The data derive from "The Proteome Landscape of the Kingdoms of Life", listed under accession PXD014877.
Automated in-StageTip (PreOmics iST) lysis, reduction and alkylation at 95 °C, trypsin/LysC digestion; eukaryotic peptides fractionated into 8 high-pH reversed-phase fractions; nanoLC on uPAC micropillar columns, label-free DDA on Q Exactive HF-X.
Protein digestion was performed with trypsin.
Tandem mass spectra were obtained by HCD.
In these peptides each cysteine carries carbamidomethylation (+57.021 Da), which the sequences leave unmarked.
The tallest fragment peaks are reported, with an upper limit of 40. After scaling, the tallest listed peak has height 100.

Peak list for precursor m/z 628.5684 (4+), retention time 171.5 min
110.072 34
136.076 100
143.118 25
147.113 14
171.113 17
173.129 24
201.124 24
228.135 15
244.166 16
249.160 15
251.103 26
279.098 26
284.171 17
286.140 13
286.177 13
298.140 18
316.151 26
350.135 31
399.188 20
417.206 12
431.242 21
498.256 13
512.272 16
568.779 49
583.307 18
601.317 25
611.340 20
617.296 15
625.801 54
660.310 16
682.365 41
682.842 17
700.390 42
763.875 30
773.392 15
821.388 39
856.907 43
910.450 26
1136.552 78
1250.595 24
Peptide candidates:
- VTDVTLAVADYINPEHLNDFHK	0.99
Modifications: none
Chemical formula: C113H171N29O36
Calculated monoisotopic mass: 2510.2442 Da
Bond coverage: 14 of 21
Order not shown by the fragments: V1-T2, V4-A7, Y11-I12, P14-E15, N18-D19
Labelled peaks: y1 (147.113) | y2 (284.171) | y3 (431.242) | y5 (660.310) | y6 (773.392) | y7 (910.450) | y9 (1136.552) | y9++ (568.779) | y10 (1250.595) | y10++ (625.801) | y12++ (763.875) | y13++ (821.388) | y14++ (856.907) | b2 (201.124) | b3 (316.151) | b7 (700.390) | b3-H2O (298.140) | b5-H2O (498.256) | b6-H2O (611.340) | a2 (173.129) | int AV-CO (143.118) | int AV (171.113) | int IN (228.135) | int DY-CO (251.103) | int DY (279.098) | int VAD (286.140) | int TLA (286.177) | int ADY (350.135) | immonium H (110.072) | immonium Y (136.076)